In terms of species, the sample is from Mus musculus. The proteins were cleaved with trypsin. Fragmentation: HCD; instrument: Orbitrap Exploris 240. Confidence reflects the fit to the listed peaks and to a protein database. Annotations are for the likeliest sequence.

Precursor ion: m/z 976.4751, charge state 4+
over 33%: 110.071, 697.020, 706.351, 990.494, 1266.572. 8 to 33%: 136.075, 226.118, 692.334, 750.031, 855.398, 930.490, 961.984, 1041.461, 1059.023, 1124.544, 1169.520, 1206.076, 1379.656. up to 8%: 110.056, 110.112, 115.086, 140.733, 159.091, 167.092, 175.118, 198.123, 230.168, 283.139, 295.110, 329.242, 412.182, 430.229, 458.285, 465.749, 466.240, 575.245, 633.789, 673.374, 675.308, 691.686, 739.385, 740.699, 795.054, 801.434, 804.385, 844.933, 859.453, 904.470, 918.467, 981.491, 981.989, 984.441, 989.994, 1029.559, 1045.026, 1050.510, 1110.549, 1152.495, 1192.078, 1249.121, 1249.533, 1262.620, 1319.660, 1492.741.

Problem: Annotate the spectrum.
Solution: y1 175.118; y3 466.240; y5 692.334; y6 855.398; y7 984.441; y8 1041.461; y9 1169.520; y10 1266.572; y10++ 633.789; y11 1379.656; y12 1492.741; b1 329.242; b2 458.285; b5 673.374; b6 859.453; b7 930.490; b8 1029.559; b11++ 739.385; b13++ 844.933; b14++ 918.467; b15++ 961.984; b16++ 990.494; b17++ 1059.023; b17+++ 706.351; b18++ 1124.544; b18+++ 750.031; b19++ 1206.076; b19+++ 804.385; b20++ 1262.620; y5-NH3 675.308; y9-NH3 1152.495; b16-H2O++ 981.491; b16-NH3++ 981.989; b17-NH3++ 1050.510; internal PQ-CO 198.123; internal PQ 226.118; internal PQG 283.139; internal MY 295.110; internal PQGE 412.182; internal PQGEY 575.245; imm(H) 110.071; imm(Y) 136.075; imm(W) 159.091; intact tag 230.168

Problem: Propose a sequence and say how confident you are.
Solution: (+229.16)-VEGGTWAVYERPNFSGHMYILPQGEYPEYQR (prob. 99%)

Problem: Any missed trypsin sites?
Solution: Count: 0.

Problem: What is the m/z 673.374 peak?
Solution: m/z 673.374 = b5; the first 5 residues (VEGGT), charge 1+.

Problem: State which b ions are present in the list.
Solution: b1, b2, b5, b6, b7, b8, b11, b13, b14, b15, b16, b17, b18, b19 and b20.

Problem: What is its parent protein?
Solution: Gamma-crystallin S (Crygs, O35486), residues 42 to 72.